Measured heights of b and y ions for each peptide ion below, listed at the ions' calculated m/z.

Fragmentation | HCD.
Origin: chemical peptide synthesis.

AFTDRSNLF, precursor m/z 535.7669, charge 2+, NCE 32
166.086 70 y1
219.113 17 b2
279.170 8 y2
320.160 2 b3
453.227 2 b8²⁺
591.289 8 b5
636.346 8 y5
678.321 3 b6
751.373 16 y6
792.363 55 b7
852.421 100 y7
905.448 22 b8
999.489 5 y8

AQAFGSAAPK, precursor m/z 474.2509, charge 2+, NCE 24
147.113 1 y1
200.103 50 b2
244.166 10 y2
271.140 19 b3
315.203 2 y3
339.184 1 y7²⁺
374.703 1 y8²⁺
386.240 1 y4
418.208 1 b4
438.732 3 y9²⁺
473.272 2 y5
530.293 20 y6
633.299 1 b7
677.362 33 y7
704.336 1 b8
748.399 100 y8

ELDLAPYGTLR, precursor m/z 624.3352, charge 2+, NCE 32
175.119 3 y1
243.134 5 b2
288.203 1 y2
305.171 1 y5²⁺
353.698 10 y6²⁺
358.161 17 b3
446.272 4 y4
471.245 3 b4
542.282 2 b5
609.336 4 y5
639.335 1 b6
706.388 100 y6
777.425 30 y7
890.509 8 y8
1005.536 16 y9
1118.620 1 y10

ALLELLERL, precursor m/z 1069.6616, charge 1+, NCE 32
185.128 17 b2
288.203 61 y2
298.213 40 b3
417.246 12 y3
427.255 100 b4
530.330 24 y4
540.339 77 b5
643.414 79 y5
653.423 23 b6
772.456 6 y6
782.466 11 b7
885.540 7 y7
938.567 44 b8

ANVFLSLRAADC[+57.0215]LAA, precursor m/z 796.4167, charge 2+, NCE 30
161.092 19 y2
186.087 100 b2
274.176 4 y3
285.156 71 b3
432.224 16 b4
434.207 2 y4
486.785 4 b9²⁺
522.303 3 b10²⁺
545.308 9 b5
579.817 6 b11²⁺
632.340 4 b6
659.832 5 b12²⁺
745.424 2 b7
847.409 14 y8
901.525 17 b8
960.493 12 y9
972.562 12 b9
1043.600 25 b10
1047.525 43 y10
1158.627 42 b11
1160.609 32 y11
1307.678 32 y12
1318.657 39 b12
1406.746 4 y13
1431.741 8 b13

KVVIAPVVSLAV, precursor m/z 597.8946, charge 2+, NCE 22
118.086 5 y1
189.123 40 y2
228.171 1 b2
302.207 6 y3
304.710 1 b6²⁺
327.239 3 b3
354.244 1 b7²⁺
389.239 8 y4
403.779 7 b8²⁺
440.323 18 b4
447.295 32 b9²⁺
488.308 3 y5
503.837 50 b10²⁺
511.360 21 b5
539.355 100 b11²⁺
587.376 1 y6
608.413 1 b6
684.429 11 y7
707.481 7 b7
755.466 7 y8
806.550 16 b8
868.550 1 y9
893.582 25 b9
967.619 1 y10
1006.666 26 b10
1077.703 8 b11

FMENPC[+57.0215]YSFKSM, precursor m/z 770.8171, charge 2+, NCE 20
150.058 5 y1
237.090 30 y2
279.116 55 b2
365.185 28 y3
408.159 33 b3
510.220 14 y8²⁺
512.254 14 y4
522.202 46 b4
567.241 5 y9²⁺
599.286 31 y5
619.254 4 b5
631.763 15 y10²⁺
652.776 3 b10²⁺
696.292 25 b11²⁺
697.283 11 y11²⁺
779.285 7 b6
922.380 6 y7
942.348 13 b7
1019.432 100 y8
1029.380 9 b8
1133.475 40 y9
1176.449 15 b9
1262.518 49 y10
1304.544 10 b10
1391.576 2 b11
1393.558 3 y11

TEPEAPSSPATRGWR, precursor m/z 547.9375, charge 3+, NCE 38
175.119 17 y1
231.098 14 b2
338.188 1 y5²⁺
361.198 1 y2
418.220 4 y3
422.233 6 y7²⁺
465.749 5 y8²⁺
509.265 11 y9²⁺
557.791 100 y10²⁺
574.321 1 y4
593.310 93 y11²⁺
657.831 45 y12²⁺
675.369 1 y5
706.357 45 y13²⁺
843.458 3 y7
1017.522 2 y9
1114.575 2 y10

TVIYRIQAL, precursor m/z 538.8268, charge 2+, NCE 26
132.102 4 y1
201.123 41 b2
203.139 8 y2
314.207 5 b3
317.190 1 b5²⁺
331.198 1 y3
437.761 2 b7²⁺
438.769 9 y7²⁺
444.282 1 y4
473.279 2 b8²⁺
477.271 1 b4
488.303 1 y8²⁺
600.383 6 y5
633.372 3 b5
746.456 6 b6
763.446 37 y6
874.515 11 b7
876.530 100 y7
945.552 4 b8
975.599 2 y8